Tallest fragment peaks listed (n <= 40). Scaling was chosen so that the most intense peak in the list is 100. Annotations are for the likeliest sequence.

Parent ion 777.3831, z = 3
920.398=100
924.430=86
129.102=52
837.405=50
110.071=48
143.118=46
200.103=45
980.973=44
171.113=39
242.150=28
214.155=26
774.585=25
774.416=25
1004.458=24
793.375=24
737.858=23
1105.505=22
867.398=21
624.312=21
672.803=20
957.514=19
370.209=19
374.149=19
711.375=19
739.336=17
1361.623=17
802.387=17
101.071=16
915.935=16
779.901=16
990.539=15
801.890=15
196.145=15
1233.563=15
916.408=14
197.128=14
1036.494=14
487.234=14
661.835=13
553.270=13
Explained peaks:
101.071  imm. Q
110.071  imm. H
143.118  a2
171.113  b2
200.103  internal AQ
214.155  a3
242.150  b3
370.209  b4
374.149  internal C[+71.0371]AQ
487.234  internal AQLC[+71.0371]
553.270  y5
624.312  y6
672.803  y12-NH3++
737.858  y13++
739.336  y7
793.375  y14-NH3++
801.890  y14++
802.387  y14++ iso1
837.405  y15++
867.398  y8
924.430  y16++
980.973  y17++
1004.458  y9
1036.494  y18-NH3++
1105.505  y10
1233.563  y11
1361.623  y12
ID: GLAQLC[+71.0371]AQIQQTHQDASGSFR, moderate, 75% or anything else, very weak, 25%

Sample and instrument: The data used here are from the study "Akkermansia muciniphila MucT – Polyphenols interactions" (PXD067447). Organism of origin: Akkermansia muciniphila ATCC BAA-835. Sample conditions: strain: MucT (ATCC BAA-835); material: cells; medium: basal medium; treatment: vehicle control; time: 12 h. Digestion of the proteins employed trypsin. Instrument and fragmentation method: Orbitrap Exploris 480, HCD.